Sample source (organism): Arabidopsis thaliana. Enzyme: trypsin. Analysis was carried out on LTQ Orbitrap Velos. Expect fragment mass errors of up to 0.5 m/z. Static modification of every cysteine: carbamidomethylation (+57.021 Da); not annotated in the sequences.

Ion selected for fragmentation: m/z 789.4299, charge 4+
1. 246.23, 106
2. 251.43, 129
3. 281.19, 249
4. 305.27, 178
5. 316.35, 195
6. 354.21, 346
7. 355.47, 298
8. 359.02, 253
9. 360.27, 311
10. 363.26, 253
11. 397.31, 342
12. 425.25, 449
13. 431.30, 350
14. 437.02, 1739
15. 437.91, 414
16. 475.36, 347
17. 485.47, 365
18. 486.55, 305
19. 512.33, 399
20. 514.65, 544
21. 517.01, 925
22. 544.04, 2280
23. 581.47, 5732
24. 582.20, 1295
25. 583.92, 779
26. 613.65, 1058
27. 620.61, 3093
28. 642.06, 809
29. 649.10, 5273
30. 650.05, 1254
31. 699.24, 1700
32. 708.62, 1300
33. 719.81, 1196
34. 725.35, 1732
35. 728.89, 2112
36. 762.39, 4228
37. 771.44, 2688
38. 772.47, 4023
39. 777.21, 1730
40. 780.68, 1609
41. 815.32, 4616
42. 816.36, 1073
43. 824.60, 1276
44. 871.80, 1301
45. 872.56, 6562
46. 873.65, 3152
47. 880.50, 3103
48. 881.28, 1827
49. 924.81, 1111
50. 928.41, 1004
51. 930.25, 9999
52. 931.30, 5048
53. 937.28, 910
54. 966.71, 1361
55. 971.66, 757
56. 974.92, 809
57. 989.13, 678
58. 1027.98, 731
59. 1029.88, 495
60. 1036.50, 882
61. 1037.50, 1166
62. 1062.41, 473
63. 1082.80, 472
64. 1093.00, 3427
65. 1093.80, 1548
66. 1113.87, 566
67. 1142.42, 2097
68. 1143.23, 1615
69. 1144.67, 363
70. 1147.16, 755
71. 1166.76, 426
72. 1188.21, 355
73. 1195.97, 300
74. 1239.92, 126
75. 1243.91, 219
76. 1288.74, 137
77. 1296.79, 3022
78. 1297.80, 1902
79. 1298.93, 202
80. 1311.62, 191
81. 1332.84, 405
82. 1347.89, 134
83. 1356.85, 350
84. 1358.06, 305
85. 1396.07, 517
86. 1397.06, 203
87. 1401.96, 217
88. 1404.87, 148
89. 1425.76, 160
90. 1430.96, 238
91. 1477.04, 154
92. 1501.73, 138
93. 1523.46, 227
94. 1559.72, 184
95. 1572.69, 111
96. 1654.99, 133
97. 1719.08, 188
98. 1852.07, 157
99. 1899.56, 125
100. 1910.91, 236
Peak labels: y8 (872.56); y8^2 (437.02); y9 (971.66); y12 (1296.79); y12^2 (649.10); b10 (1144.67); b14 (1559.72); b14^2 (780.68); b16^2 (880.50); b17^3 (620.61); b19^2 (1036.50); b20^2 (1093.00); b20^3 (728.89); b21^2 (1142.42); b26^3 (937.28); b14-18^2 (771.44); b15-18^2 or b15-17^2 (815.32); b16-18^2 or b16-17^2 (871.80); b17^2 or y26^3 (930.25); y8+i (873.65); y12+i (1297.80)
Peptide matches:
- TQHDAHLDLLSSLQSIVPDIVPSLDLSLK (prob. 90%)
Mods: none | Calculated monoisotopic mass: 3153.6921 Da | Residues whose order the peaks leave open: T1-L10, S11-Q14, S15-I16, P18-D19, P22-L26, S27-K29